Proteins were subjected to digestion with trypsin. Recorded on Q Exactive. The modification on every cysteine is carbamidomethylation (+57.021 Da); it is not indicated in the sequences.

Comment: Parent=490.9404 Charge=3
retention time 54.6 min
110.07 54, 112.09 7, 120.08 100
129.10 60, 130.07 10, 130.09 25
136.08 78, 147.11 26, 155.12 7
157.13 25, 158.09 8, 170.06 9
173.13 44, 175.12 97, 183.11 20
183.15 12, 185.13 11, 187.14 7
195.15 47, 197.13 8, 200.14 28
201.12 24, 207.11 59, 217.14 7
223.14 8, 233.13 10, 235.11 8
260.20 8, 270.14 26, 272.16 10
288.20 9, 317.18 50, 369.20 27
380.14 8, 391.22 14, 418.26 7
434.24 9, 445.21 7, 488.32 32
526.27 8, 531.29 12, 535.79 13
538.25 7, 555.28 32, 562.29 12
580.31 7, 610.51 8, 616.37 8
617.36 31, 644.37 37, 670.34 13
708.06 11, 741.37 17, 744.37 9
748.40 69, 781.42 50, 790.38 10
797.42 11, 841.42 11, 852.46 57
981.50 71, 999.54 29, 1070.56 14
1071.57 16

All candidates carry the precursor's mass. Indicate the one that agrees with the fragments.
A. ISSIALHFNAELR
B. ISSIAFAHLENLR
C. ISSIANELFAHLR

Answer B: ISSIAFAHLENLR. For the b and y ions, the match counts are 6 for A, 11 for B and 6 for C.

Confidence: 99%
Matched peaks:
110.07 → imm H
112.09 → imm R-NH3
120.08 → imm F
158.09 → y(1)-NH3
173.13 → a(2)
175.12 → y(1)
183.11 → b(2)-H2O
201.12 → b(2)
270.14 → b(3)-H2O
288.20 → y(2)
391.22 → y(6)++
531.29 → y(4)
535.79 → y(9)++
644.37 → y(5)
781.42 → y(6)
852.46 → y(7)
999.54 → y(8)
1070.56 → y(9)